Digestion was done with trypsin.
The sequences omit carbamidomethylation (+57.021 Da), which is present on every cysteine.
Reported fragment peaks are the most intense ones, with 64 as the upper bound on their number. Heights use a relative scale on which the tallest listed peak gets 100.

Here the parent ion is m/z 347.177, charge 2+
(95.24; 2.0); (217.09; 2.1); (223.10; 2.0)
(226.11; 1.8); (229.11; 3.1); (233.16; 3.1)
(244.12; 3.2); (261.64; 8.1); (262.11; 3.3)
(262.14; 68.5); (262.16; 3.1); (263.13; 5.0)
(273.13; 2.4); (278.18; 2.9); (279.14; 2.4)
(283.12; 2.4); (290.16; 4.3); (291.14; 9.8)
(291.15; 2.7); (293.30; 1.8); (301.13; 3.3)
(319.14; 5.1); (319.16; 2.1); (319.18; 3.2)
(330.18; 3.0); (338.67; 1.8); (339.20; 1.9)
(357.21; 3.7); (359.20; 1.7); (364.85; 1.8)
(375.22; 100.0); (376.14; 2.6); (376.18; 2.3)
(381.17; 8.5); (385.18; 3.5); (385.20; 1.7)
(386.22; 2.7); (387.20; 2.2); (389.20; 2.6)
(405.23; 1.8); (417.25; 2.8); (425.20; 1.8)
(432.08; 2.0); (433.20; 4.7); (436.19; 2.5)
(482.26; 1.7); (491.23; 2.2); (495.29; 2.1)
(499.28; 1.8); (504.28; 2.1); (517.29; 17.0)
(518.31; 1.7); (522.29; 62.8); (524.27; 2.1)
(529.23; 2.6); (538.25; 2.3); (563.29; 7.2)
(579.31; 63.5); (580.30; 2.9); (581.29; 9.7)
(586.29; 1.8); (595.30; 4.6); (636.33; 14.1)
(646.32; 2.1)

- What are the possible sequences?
  GGGFIDK, confident, 98%

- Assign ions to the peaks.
  244.12 -> y2-18; 261.64 -> y4^2; 262.14 -> y2; 290.16 -> y5^2; 291.14 -> a4; 301.13 -> b4-18; 319.14 -> b4; 338.67 -> p-17^2; 357.21 -> y3-18; 375.22 -> y3; 376.18 -> int(FID); 433.20 -> int(GFID); 504.28 -> y4-18; 522.29 -> y4; 529.23 -> b6-18; 579.31 -> y5; 636.33 -> y6

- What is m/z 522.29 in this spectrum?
  It is y4 at m/z 522.29: the last 4 residues (FIDK), charge 1+.

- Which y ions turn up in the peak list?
  y2, y3, y4, y5 and y6.

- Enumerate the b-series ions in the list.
  b4.

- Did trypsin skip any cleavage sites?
  No.